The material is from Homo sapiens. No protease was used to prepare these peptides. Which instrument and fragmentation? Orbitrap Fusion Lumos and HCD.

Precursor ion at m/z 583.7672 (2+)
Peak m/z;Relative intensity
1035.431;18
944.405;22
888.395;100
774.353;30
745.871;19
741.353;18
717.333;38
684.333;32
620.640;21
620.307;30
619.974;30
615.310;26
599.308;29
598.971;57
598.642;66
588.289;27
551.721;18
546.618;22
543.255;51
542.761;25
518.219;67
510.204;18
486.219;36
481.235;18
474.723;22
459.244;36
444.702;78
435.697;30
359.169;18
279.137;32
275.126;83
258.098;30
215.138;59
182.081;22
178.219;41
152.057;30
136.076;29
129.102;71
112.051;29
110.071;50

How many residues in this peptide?
Residue count: 10.

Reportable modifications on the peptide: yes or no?
Yes. Present: oxidation on M9.

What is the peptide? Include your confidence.
1. HHALEEGNM[Oxidation]L (near certain, 99%)

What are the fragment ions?
888.395 b8 | 275.126 b2 | 444.702 b8++ | 518.219 b9++ | 215.138 y2-CH4SO | 110.071 imm(H) | 717.333 b6 | 459.244 b4 | 279.137 y2 | 774.353 b7 | 435.697 b8-H2O++ | 588.289 b5 | 359.169 b6++ | 1035.431 b9